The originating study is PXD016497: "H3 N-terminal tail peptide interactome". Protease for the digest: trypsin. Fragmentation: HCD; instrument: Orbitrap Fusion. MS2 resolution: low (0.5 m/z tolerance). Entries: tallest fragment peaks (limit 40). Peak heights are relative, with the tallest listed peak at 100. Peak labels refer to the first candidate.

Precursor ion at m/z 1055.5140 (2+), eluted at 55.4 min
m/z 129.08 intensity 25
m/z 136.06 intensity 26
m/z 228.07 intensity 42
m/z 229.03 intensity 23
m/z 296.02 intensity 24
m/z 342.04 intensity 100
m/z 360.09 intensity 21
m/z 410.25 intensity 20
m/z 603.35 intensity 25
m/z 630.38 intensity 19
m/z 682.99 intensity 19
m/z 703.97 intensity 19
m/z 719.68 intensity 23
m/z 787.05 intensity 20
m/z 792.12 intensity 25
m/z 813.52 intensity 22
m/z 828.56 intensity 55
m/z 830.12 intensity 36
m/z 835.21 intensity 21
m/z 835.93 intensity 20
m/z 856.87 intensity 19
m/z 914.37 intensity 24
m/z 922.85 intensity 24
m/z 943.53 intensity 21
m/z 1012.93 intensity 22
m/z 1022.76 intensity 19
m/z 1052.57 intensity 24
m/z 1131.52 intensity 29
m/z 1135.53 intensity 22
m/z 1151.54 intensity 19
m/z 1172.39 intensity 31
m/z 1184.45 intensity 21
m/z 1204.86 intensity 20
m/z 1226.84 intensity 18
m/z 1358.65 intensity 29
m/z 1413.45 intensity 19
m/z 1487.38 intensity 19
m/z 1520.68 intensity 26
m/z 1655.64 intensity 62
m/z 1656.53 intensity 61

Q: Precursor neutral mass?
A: 2109.013 Da, found by subtracting 1.00728 from the m/z and multiplying the difference by 2.

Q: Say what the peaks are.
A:
y3: 360.09
y7: 830.12
y10: 1172.39
y12: 1358.65
y13: 1487.38
y15: 1655.64
y15^2: 828.56
b2: 228.07
b3: 342.04
b10: 1052.57
b8-NH3: 792.12
y15+i: 1656.53

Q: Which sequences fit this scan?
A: INNLPAEGENEVNNELANR
Conf.: 0.99

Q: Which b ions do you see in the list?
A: b2, b3 and b10.

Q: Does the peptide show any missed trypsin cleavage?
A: Missed cleavages: none.

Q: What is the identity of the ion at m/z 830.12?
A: What appears at m/z 830.12 is y7, namely the last 7 residues (NNELANR), charge 1+.